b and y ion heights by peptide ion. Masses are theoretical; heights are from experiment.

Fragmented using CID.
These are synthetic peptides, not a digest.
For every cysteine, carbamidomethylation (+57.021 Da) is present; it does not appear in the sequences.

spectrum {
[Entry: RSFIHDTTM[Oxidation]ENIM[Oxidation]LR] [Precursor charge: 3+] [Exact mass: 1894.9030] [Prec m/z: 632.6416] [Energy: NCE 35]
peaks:
    MZ=196.108|INT=1 = b3^2
    MZ=218.123|INT=3 = y3^2
    MZ=244.140|INT=4 = b2
    MZ=288.203|INT=14 = y2
    MZ=321.180|INT=41 = b5^2
    MZ=378.693|INT=100 = b6^2
    MZ=391.209|INT=14 = b3
    MZ=396.208|INT=5 = y6^2
    MZ=429.217|INT=72 = b7^2
    MZ=435.238|INT=43 = y3
    MZ=469.725|INT=16 = y7^2
    MZ=479.741|INT=35 = b8^2
    MZ=504.293|INT=99 = b4
    MZ=520.249|INT=26 = y8^2
    MZ=548.323|INT=48 = y4
    MZ=553.258|INT=58 = b9^2
    MZ=570.773|INT=28 = y9^2
    MZ=617.780|INT=69 = b10^2
    MZ=628.286|INT=1 = y10^2
    MZ=641.352|INT=48 = b5
    MZ=662.365|INT=58 = y5
    MZ=674.801|INT=55 = b11^2
    MZ=696.816|INT=43 = y11^2
    MZ=731.343|INT=36 = b12^2
    MZ=753.358|INT=11 = y12^2
    MZ=756.379|INT=41 = b6
    MZ=791.408|INT=71 = y6
    MZ=804.861|INT=17 = b13^2
    MZ=826.892|INT=7 = y13^2
    MZ=857.426|INT=23 = b7
    MZ=861.403|INT=29 = b14^2
    MZ=870.408|INT=6 = y14^2
    MZ=938.443|INT=46 = y7
    MZ=958.474|INT=14 = b8
    MZ=1039.491|INT=34 = y8
    MZ=1105.510|INT=2 = b9
    MZ=1140.539|INT=22 = y9
    MZ=1234.552|INT=2 = b10
    MZ=1255.566|INT=15 = y10
    MZ=1461.679|INT=1 = b12
}

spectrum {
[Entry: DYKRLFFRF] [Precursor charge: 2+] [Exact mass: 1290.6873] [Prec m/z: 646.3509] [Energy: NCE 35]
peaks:
    MZ=279.098|INT=1 = b2
    MZ=282.150|INT=1 = b4^2
    MZ=308.666|INT=1 = y4^2
    MZ=322.187|INT=1 = y2
    MZ=338.692|INT=1 = b5^2
    MZ=365.208|INT=1 = y5^2
    MZ=407.193|INT=1 = b3
    MZ=412.227|INT=1 = b6^2
    MZ=443.258|INT=2 = y6^2
    MZ=469.256|INT=2 = y3
    MZ=507.306|INT=7 = y7^2
    MZ=563.294|INT=5 = b4
    MZ=563.811|INT=14 = b8^2
    MZ=588.837|INT=100 = y8^2
    MZ=616.324|INT=7 = y4
    MZ=676.378|INT=1 = b5
    MZ=729.408|INT=6 = y5
    MZ=823.446|INT=1 = b6
    MZ=885.509|INT=1 = y6
    MZ=970.515|INT=2 = b7
    MZ=1013.604|INT=1 = y7
    MZ=1126.616|INT=1 = b8
}

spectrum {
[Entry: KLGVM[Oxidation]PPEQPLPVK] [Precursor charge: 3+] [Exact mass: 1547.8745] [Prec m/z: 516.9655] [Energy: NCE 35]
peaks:
    MZ=147.113|INT=1 = y1
    MZ=172.121|INT=1 = y3^2
    MZ=242.186|INT=3 = b2
    MZ=246.181|INT=1 = y2
    MZ=273.159|INT=11 = b5^2
    MZ=277.189|INT=17 = y5^2
    MZ=299.208|INT=1 = b3
    MZ=321.686|INT=2 = b6^2
    MZ=341.218|INT=5 = y6^2
    MZ=343.234|INT=25 = y3
    MZ=370.212|INT=5 = b7^2
    MZ=398.276|INT=21 = b4
    MZ=434.733|INT=23 = b8^2
    MZ=454.266|INT=3 = y8^2
    MZ=456.318|INT=2 = y4
    MZ=498.763|INT=71 = b9^2
    MZ=502.792|INT=70 = y9^2
    MZ=545.312|INT=59 = b5
    MZ=547.289|INT=6 = b10^2
    MZ=553.371|INT=100 = y5
    MZ=576.310|INT=16 = y10^2
    MZ=603.831|INT=24 = b11^2
    MZ=625.844|INT=2 = y11^2
    MZ=642.364|INT=4 = b6
    MZ=652.358|INT=1 = b12^2
    MZ=654.355|INT=7 = y12^2
    MZ=681.429|INT=19 = y6
    MZ=701.892|INT=19 = b13^2
    MZ=710.897|INT=5 = y13^2
    MZ=739.417|INT=1 = b7
    MZ=810.472|INT=3 = y7
    MZ=868.460|INT=13 = b8
    MZ=907.525|INT=3 = y8
    MZ=996.518|INT=8 = b9
    MZ=1004.578|INT=7 = y9
    MZ=1206.655|INT=1 = b11
}

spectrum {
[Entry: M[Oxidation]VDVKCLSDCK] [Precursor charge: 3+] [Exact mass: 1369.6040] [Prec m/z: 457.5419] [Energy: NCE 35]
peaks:
    MZ=147.113|INT=3 = y1
    MZ=154.075|INT=1 = y2^2
    MZ=247.111|INT=10 = b2
    MZ=255.105|INT=3 = y4^2
    MZ=295.154|INT=1 = b5^2
    MZ=307.143|INT=34 = y2
    MZ=311.647|INT=3 = y5^2
    MZ=362.138|INT=8 = b3
    MZ=375.170|INT=6 = b6^2
    MZ=391.662|INT=8 = y6^2
    MZ=422.170|INT=8 = y3
    MZ=431.712|INT=6 = b7^2
    MZ=455.710|INT=1 = y7^2
    MZ=461.206|INT=2 = b4
    MZ=475.228|INT=2 = b8^2
    MZ=505.244|INT=27 = y8^2
    MZ=509.202|INT=25 = y4
    MZ=532.741|INT=28 = b9^2
    MZ=562.757|INT=100 = y9^2
    MZ=589.301|INT=3 = b5
    MZ=612.292|INT=21 = y10^2
    MZ=612.757|INT=21 = b10^2
    MZ=622.286|INT=10 = y5
    MZ=749.332|INT=3 = b6
    MZ=782.317|INT=4 = y6
    MZ=862.416|INT=1 = b7
    MZ=910.412|INT=1 = y7
    MZ=949.448|INT=1 = b8
    MZ=1009.481|INT=1 = y8
    MZ=1064.475|INT=1 = b9
}

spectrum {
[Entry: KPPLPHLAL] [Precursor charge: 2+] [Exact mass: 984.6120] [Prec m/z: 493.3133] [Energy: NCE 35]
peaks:
    MZ=132.102|INT=1 = y1
    MZ=203.139|INT=5 = y2
    MZ=226.155|INT=6 = b2
    MZ=227.145|INT=1 = y4^2
    MZ=267.176|INT=1 = b5^2
    MZ=316.223|INT=3 = y3
    MZ=323.208|INT=1 = b3
    MZ=335.705|INT=17 = b6^2
    MZ=380.739|INT=2 = y7^2
    MZ=392.247|INT=52 = b7^2
    MZ=427.766|INT=100 = b8^2
    MZ=429.266|INT=70 = y8^2
    MZ=436.292|INT=33 = b4
    MZ=453.282|INT=2 = y4
    MZ=533.345|INT=1 = b5
    MZ=550.335|INT=32 = y5
    MZ=663.419|INT=2 = y6
    MZ=670.404|INT=14 = b6
    MZ=760.472|INT=19 = y7
    MZ=783.488|INT=7 = b7
    MZ=854.525|INT=1 = b8
    MZ=857.524|INT=23 = y8
}

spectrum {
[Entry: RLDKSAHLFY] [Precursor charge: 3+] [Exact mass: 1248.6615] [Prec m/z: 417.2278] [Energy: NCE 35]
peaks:
    MZ=182.081|INT=20 = y1
    MZ=193.113|INT=1 = b3^2
    MZ=270.192|INT=1 = b2
    MZ=300.677|INT=1 = b5^2
    MZ=329.150|INT=9 = y2
    MZ=336.195|INT=1 = b6^2
    MZ=369.184|INT=2 = y6^2
    MZ=385.219|INT=4 = b3
    MZ=404.725|INT=9 = b7^2
    MZ=433.232|INT=2 = y7^2
    MZ=442.234|INT=1 = y3
    MZ=461.267|INT=26 = b8^2
    MZ=513.314|INT=3 = b4
    MZ=534.801|INT=100 = b9^2
    MZ=547.287|INT=1 = y9^2
    MZ=579.293|INT=1 = y4
    MZ=650.330|INT=1 = y5
    MZ=671.383|INT=1 = b6
    MZ=737.362|INT=1 = y6
}

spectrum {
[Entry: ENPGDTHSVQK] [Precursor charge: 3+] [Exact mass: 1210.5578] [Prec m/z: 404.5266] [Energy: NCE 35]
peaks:
    MZ=147.113|INT=3 = y1
    MZ=231.140|INT=1 = y4^2
    MZ=244.093|INT=5 = b2
    MZ=275.171|INT=3 = y2
    MZ=299.669|INT=5 = y5^2
    MZ=341.146|INT=2 = b3
    MZ=350.193|INT=34 = y6^2
    MZ=374.240|INT=5 = y3
    MZ=376.154|INT=6 = b7^2
    MZ=407.706|INT=9 = y7^2
    MZ=419.670|INT=1 = b8^2
    MZ=436.217|INT=16 = y8^2
    MZ=461.272|INT=4 = y4
    MZ=469.204|INT=7 = b9^2
    MZ=484.743|INT=100 = y9^2
    MZ=513.194|INT=8 = b5
    MZ=533.233|INT=2 = b10^2
    MZ=598.331|INT=4 = y5
    MZ=699.378|INT=1 = y6
    MZ=751.301|INT=1 = b7
    MZ=871.427|INT=1 = y8
}